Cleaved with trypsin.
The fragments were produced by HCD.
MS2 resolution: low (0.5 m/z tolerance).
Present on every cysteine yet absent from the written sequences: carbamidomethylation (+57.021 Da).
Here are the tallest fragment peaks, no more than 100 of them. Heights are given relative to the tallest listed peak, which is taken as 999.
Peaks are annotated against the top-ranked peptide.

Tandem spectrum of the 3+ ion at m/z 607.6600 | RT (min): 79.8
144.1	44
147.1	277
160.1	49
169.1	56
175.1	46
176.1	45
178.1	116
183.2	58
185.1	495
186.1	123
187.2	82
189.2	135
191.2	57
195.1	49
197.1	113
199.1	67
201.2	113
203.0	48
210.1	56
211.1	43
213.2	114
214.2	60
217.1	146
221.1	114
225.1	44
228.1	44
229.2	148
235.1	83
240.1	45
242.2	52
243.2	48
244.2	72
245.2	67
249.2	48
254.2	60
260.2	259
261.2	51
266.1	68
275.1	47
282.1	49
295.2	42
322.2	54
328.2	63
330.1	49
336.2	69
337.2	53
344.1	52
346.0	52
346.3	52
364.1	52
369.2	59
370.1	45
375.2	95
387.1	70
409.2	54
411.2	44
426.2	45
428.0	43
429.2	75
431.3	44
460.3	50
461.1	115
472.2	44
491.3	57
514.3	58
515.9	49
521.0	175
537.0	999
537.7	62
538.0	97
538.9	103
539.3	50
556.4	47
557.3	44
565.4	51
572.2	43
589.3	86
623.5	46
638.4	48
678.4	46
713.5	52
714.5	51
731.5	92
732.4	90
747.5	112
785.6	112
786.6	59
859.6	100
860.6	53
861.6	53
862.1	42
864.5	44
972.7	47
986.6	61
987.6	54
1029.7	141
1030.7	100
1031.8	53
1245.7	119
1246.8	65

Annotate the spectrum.
147.1 y1; 185.1 a2; 213.2 b2; 242.2 y2-H2O; 260.2 y2; 328.2 b3; 375.2 y3; 411.2 b4-H2O; 429.2 b4; 537.0 y14(3+) or b10-H2O(2+); 623.5 y11(2+); 731.5 y6; 747.5 y13(2+); 859.6 y7; 860.6 y7 iso1; 861.6 y15(2+); 972.7 y8; 1029.7 y9; 1030.7 y9 iso1; 1245.7 y11; 1246.8 y11 iso1

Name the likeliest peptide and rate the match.
VLDTFSEGLKQLDDLK, almost certain, 99%

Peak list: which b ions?
b2, b3 and b4.